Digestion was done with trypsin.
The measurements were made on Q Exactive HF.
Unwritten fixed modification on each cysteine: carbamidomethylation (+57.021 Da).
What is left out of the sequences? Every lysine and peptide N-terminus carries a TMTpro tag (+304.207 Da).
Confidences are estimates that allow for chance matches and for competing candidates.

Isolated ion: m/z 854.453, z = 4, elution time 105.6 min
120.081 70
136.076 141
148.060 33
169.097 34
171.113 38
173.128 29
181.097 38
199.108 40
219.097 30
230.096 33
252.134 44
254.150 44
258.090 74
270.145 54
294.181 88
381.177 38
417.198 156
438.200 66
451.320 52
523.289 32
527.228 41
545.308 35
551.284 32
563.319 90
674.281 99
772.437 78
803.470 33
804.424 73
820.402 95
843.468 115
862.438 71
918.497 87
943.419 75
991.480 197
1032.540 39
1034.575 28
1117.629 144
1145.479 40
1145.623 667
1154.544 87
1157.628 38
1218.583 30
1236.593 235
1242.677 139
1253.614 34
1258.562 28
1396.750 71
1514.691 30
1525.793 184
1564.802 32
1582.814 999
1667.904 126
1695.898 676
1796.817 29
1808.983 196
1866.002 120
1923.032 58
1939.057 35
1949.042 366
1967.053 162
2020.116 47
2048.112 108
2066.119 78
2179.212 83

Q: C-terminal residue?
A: Glutamate, written E.

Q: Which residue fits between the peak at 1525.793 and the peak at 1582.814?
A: Gap 57.021: glycine (G), residue mass 57.021.

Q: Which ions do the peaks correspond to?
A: {"y1": 148.060, "int. PA": 169.097, "int. GL": 171.113, "int. TP-18": 181.097, "int. TP": 199.108, "y2": 219.097, "int. PC-28": 230.096, "int. PPG": 252.134, "int. PC": 258.090, "int. PAT": 270.145, "int. PPV": 294.181, "int. PPGE": 381.177, "y4": 417.198, "int. PPGEG": 438.200, "int. PATPC": 527.228, "int. PPGEGL": 551.284, "int. PPVPAT": 563.319, "y6": 674.281, "b4": 803.470, "b5": 918.497, "y9": 943.419, "b7": 1032.540, "a8": 1117.629, "b8": 1145.623, "y12-18": 1218.583, "y12": 1236.593, "b9": 1242.677, "b11": 1396.750, "b12": 1525.793, "b13-18": 1564.802, "b13": 1582.814, "a14": 1667.904, "b14": 1695.898, "b15": 1808.983, "b16": 1866.002, "a17": 1939.057, "b17-18": 1949.042, "b17": 1967.053, "b18-18": 2048.112, "b18": 2066.119, "b19": 2179.212}

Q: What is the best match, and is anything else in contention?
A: RLNDN[Deamidated]GGLPPGEGLLGTVLPPVPATPCPTAE
Estimated confidence: 0.95

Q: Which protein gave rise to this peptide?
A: Neuronal-specific septin-3 (Septin3, Q9WU34), residues 328 to 358.

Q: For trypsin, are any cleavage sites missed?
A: 1, located after R1.

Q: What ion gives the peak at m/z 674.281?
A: m/z 674.281 represents y6, namely the last 6 residues (PCPTAE), charge 1+.